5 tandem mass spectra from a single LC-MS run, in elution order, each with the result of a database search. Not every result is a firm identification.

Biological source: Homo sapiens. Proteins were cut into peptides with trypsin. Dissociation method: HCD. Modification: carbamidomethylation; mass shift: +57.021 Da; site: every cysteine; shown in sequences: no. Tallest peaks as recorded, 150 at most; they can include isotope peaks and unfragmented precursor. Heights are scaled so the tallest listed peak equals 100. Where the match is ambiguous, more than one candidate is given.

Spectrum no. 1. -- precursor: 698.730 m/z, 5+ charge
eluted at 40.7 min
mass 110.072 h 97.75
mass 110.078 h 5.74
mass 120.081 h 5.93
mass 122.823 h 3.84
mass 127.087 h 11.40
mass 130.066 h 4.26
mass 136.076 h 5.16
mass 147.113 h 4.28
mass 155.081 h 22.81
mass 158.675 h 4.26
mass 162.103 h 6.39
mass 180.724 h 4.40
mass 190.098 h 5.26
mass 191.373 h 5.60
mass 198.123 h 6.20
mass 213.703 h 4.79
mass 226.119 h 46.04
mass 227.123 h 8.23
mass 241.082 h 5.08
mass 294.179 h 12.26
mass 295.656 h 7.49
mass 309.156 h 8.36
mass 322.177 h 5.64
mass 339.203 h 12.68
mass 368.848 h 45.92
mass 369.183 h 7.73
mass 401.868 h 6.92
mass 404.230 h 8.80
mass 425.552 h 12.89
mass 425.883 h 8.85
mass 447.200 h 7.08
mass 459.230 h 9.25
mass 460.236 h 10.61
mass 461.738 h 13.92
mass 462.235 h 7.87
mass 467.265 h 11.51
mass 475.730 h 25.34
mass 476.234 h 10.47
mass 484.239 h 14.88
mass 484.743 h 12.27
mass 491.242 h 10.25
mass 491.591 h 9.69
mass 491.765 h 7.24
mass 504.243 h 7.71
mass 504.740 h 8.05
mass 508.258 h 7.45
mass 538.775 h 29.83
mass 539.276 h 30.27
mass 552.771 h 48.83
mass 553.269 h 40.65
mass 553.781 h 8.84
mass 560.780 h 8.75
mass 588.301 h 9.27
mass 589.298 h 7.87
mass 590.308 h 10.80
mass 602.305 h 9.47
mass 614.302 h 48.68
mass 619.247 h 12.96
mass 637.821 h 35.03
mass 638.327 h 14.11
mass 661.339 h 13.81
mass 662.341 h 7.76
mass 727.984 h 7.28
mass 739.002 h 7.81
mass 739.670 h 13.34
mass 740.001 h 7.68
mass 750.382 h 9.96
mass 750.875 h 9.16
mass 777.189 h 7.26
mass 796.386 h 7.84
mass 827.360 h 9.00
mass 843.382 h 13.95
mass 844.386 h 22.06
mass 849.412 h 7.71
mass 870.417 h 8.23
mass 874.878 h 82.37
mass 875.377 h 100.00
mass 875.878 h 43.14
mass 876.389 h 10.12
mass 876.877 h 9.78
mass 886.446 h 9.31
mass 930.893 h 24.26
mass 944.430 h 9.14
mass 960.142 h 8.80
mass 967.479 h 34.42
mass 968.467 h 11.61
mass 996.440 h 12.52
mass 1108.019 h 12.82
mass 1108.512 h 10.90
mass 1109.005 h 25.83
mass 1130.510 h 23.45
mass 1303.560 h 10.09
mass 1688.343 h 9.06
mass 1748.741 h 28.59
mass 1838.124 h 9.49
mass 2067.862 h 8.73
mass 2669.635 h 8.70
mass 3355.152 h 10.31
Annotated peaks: 147.113 = y1 | 294.179 = y2 | 843.382 = y6 | 944.430 = y7 | 1130.510 = y8 | 1748.741 = y14 | 874.878 = y14²⁺ | 1108.019 = y18²⁺ | 739.002 = y18³⁺ | 155.081 = b2 | 309.156 = b4 | 614.302 = b7 | 967.479 = b12 | 484.239 = b12²⁺ | 552.771 = b13²⁺ | 368.848 = b13³⁺ | 602.305 = b14²⁺ | 401.868 = b14³⁺ | 637.821 = b15²⁺ | 425.552 = b15³⁺ | 750.382 = b17²⁺ | 404.230 = y3-H2O | 459.230 = b6-H2O | 127.087 = a2 | 198.123 = internal PQ-CO | 226.119 = internal PQ | 339.203 = internal PQL | 447.200 = internal PPDH | 619.247 = internal PPDHGD | 110.072 = immonium H | 120.081 = immonium F | 136.076 = immonium Y | 227.123 = internal PQ+i | 369.183 = b13³⁺+i | 425.883 = b15³⁺+i | 484.743 = b12²⁺+i | 553.269 = b13²⁺+i | 638.327 = b15²⁺+i | 844.386 = y6+i | 875.377 = y14²⁺+i | 875.878 = y14²⁺+2i | 1108.512 = y18²⁺+i | 1109.005 = y18²⁺+2i
Candidate sequences:
* PGPGPAHPGGAAHVAPQLQPPDHGDWTYEEQFK isolated at M+1 - 60%
* PGPGPAHPGGAAHVAPQLQ(+0.98)PPDHGDWTYEEQFK - 25%
A deamidated peptide is hard to tell from a heavier isotope of the unmodified one.

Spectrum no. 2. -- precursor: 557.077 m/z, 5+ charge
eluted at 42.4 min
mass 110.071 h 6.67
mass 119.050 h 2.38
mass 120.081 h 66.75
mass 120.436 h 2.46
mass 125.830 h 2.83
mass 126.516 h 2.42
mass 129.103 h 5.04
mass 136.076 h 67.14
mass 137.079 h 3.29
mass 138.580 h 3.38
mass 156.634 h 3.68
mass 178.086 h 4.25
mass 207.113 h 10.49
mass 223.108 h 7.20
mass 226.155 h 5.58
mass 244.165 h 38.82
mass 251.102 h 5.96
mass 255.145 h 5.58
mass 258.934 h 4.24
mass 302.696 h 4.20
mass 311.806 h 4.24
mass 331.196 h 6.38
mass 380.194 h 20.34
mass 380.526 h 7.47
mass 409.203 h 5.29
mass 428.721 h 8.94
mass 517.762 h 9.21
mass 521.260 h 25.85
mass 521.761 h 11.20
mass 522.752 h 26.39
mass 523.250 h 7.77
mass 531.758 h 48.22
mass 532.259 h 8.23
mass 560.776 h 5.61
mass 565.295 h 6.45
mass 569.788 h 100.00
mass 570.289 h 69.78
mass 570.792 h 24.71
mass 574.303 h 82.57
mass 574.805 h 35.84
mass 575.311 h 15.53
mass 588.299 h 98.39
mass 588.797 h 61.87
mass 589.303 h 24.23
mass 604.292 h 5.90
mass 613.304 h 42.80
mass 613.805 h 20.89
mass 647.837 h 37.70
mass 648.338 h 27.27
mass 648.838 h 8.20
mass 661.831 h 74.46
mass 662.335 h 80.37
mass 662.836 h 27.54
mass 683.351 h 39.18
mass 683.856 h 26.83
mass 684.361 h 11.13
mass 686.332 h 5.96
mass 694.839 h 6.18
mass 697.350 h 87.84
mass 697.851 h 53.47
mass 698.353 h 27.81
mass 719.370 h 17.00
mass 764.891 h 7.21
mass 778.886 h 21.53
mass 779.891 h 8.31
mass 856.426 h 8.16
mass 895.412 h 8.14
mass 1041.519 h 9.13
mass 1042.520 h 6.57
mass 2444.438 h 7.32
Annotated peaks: 244.165 = y2 | 331.196 = y3 | 719.370 = y7 | 856.426 = y8 | 428.721 = y8²⁺ | 1041.519 = y11 | 521.260 = y11²⁺ | 569.788 = y12²⁺ | 380.194 = y12³⁺ | 613.304 = y13²⁺ | 409.203 = y13³⁺ | 694.839 = y14²⁺ | 531.758 = b10²⁺ | 588.299 = b11²⁺ | 661.831 = b12²⁺ | 697.350 = b13²⁺ | 778.886 = b14²⁺ | 129.103 = y1-H2O | 226.155 = y2-H2O | 560.776 = y12-H2O²⁺ | 604.292 = y13-H2O²⁺ | 686.332 = y14-NH3²⁺ | 522.752 = b10-H2O²⁺ | 223.108 = internal YS-CO | 251.102 = internal YS | 110.071 = immonium H | 120.081 = immonium F | 136.076 = immonium Y | 137.079 = immonium Y+i | 380.526 = y12³⁺+i | 521.761 = y11²⁺+i | 523.250 = b10-H2O²⁺+i | 532.259 = b10²⁺+i | 570.289 = y12²⁺+i | 570.792 = y12²⁺+2i | 588.797 = b11²⁺+i | 589.303 = b11²⁺+2i | 613.805 = y13²⁺+i | 662.335 = b12²⁺+i | 662.836 = b12²⁺+2i | 697.851 = b13²⁺+i | 698.353 = b13²⁺+2i | 1042.520 = y11+i
Candidate sequences:
* EGRRQSFGGSLFAYSPGGAHGMLSSPK - 90%

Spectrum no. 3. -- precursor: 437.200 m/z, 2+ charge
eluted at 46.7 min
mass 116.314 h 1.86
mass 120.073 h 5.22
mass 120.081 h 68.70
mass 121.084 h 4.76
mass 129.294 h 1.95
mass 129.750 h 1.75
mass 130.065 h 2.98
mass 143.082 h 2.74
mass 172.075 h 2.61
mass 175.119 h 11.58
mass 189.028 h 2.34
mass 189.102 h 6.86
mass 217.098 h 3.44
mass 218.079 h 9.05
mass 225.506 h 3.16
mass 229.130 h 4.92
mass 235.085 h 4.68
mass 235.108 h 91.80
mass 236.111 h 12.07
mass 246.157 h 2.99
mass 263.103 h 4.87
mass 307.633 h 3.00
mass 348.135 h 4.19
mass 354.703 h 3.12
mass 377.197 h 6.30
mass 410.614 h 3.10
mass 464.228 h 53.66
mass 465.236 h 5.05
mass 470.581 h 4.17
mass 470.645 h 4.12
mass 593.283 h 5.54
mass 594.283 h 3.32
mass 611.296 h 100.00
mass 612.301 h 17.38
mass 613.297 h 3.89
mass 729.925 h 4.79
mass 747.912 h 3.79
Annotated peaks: 175.119 = y1 | 246.157 = y2 | 377.197 = y3 | 464.228 = y4 | 611.296 = y5 | 263.103 = b2 | 229.130 = y2-NH3 | 593.283 = y5-H2O | 235.108 = a2 | 120.081 = immonium F | 121.084 = immonium F+i | 236.111 = a2+i | 465.236 = y4+i | 594.283 = y5-H2O+i | 612.301 = y5+i
Candidate sequences:
* N(+0.98)FFSMAR - 99%

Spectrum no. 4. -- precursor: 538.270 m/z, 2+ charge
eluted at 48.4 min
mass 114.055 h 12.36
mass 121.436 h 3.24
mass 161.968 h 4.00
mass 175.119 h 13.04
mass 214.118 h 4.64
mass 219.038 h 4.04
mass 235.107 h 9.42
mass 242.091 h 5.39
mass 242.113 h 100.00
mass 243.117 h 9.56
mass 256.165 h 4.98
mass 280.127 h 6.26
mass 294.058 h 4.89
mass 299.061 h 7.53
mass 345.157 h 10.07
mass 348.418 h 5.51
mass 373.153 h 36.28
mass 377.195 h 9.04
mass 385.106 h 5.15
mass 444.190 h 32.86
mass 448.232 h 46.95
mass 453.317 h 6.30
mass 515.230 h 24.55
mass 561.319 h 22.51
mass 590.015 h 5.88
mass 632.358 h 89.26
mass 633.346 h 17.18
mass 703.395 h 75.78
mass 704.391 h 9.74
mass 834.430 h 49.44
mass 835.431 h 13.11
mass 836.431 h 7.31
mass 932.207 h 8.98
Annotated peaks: 175.119 = y1 | 377.195 = y3 | 448.232 = y4 | 561.319 = y5 | 632.358 = y6 | 703.395 = y7 | 834.430 = y8 | 114.055 = b1 | 242.113 = b2 | 373.153 = b3 | 444.190 = b4 | 515.230 = b5 | 214.118 = a2 | 345.157 = a3 | 256.165 = internal AAL | 243.117 = b2+i | 835.431 = y8+i | 836.431 = y8+2i
Candidate sequences:
* (+42.01)-AQMAALAAMR - 99%

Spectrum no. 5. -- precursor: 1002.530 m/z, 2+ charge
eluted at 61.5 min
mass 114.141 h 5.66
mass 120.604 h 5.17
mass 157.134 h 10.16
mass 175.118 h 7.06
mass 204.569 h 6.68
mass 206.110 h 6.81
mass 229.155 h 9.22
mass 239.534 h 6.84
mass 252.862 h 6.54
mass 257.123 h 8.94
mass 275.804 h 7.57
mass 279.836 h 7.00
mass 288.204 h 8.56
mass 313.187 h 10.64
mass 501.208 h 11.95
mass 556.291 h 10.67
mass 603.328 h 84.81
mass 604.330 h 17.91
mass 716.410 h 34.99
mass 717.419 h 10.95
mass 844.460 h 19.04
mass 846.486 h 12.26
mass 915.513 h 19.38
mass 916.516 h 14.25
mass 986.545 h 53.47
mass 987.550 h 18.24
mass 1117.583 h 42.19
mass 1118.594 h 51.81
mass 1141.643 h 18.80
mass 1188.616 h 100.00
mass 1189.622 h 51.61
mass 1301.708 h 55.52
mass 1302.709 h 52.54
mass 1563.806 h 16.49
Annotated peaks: 175.118 = y1 | 288.204 = y2 | 603.328 = y5 | 716.410 = y6 | 844.460 = y7 | 915.513 = y8 | 986.545 = y9 | 1117.583 = y10 | 1188.616 = y11 | 1301.708 = y12 | 313.187 = b3 | 157.134 = a2 | 257.123 = internal QQ | 604.330 = y5+i | 717.419 = y6+i | 916.516 = y8+i | 987.550 = y9+i | 1118.594 = y10+i | 1189.622 = y11+i | 1302.709 = y12+i
Candidate sequences:
* ALQQNFLAMAAQLPMSIR isolated at M+1 - 70%
* ALQQN(+0.98)FLAMAAQLPMSIR - 20%